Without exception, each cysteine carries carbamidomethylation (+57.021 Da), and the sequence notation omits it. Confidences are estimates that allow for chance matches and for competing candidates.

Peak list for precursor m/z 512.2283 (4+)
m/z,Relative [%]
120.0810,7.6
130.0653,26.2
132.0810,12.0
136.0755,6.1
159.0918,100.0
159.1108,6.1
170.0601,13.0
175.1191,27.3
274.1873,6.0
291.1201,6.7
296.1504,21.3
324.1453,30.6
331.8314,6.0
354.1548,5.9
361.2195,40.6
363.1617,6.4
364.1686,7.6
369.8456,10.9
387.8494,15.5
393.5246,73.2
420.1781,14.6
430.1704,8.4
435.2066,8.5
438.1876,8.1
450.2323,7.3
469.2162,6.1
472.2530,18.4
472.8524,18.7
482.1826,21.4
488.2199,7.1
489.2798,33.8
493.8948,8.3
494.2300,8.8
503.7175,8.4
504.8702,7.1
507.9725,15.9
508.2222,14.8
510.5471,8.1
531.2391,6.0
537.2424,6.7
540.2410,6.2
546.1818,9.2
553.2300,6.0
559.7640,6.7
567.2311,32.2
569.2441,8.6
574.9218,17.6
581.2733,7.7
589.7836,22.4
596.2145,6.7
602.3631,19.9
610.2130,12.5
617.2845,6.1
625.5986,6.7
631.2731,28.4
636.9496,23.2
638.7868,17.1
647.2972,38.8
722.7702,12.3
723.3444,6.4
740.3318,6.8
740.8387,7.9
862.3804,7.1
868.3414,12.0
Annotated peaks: nothing assigned
ID: no peptide assigned
Measured neutral mass: 2044.884 Da

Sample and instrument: Source organism: Bos taurus. Proteins were cut into peptides with trypsin. The measurements used Q Exactive Plus as the mass spectrometer and HCD for fragmentation.